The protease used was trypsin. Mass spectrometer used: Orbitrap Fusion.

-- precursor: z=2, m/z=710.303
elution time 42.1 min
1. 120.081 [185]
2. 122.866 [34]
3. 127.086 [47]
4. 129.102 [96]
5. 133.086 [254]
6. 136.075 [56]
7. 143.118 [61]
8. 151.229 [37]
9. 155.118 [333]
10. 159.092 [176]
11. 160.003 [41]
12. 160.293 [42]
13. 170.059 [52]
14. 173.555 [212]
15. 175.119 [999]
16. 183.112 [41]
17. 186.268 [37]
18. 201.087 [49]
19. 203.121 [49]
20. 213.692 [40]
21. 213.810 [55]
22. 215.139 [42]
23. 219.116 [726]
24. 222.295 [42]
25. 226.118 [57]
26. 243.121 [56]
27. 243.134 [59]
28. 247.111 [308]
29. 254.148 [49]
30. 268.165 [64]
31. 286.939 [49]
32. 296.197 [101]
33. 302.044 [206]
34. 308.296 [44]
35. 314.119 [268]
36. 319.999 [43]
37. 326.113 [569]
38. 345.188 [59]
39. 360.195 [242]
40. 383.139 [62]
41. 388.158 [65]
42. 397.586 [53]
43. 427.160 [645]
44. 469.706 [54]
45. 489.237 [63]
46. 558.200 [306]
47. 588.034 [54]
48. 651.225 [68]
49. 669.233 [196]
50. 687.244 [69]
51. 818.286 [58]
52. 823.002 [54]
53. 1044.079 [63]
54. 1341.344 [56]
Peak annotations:
mz,ion
175.119,y1
326.113,y2
427.160,y3
558.200,y4
687.244,y5
818.286,y6
247.111,b2
360.195,b3
489.237,b4
669.233,y5-H2O
183.112,b2-CH4SO
296.197,b3-CH4SO
219.116,a2
215.139,internal LE-CO
243.134,internal LE
Candidate: M[Oxidation]VLELMEMTC[Trioxidation]R
Probability correct: 0.90
Alternative assignments: n/a
Molecular formula: C55H98N14O21S4; Explained intensity: 57%; Bonds covered: 9 of 10; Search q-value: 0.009; Precursor neutral mass: 1418.591 Da